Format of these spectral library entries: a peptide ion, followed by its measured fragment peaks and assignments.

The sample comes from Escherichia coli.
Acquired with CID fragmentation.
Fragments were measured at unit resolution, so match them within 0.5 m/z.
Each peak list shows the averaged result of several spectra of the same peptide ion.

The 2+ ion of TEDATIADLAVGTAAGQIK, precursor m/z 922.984
445.30; I=20 (y4)
516.20; I=17 (y5)
587.20; I=18 (y6)
613.30; I=8
684.30; I=6 (b7-18)
688.30; I=33 (y7)
727.50; I=17
745.30; I=100 (y8)
746.40; I=22 (y8+i)
844.40; I=43 (y9)
845.40; I=10 (y9+i)
894.20; I=7
897.40; I=7 (y10-18)
905.10; I=8
965.30; I=7
983.30; I=23 (b10-18)
1001.30; I=15 (b10)
1028.60; I=10 (y11)
1064.30; I=8
1082.30; I=34 (b11-18)
1083.40; I=12 (b11-18+i)
1100.30; I=33 (b11)
1101.40; I=11 (b11+i)
1139.30; I=13
1143.50; I=15 (y12)
1144.60; I=8 (y12+i)
1157.20; I=12
1214.50; I=23 (y13)
1215.50; I=10 (y13+i)
1258.40; I=6 (b13)
1311.40; I=11
1327.40; I=7
1382.50; I=14 (b15-18)
1383.60; I=7 (b15-18+i)
1400.50; I=16 (b15)
1401.30; I=7 (b15+i)
1585.50; I=10 (b17)
1586.50; I=7 (b17+i)
1698.80; I=9 (b18)
1699.80; I=10 (b18+i)
Posterior probability: 0.99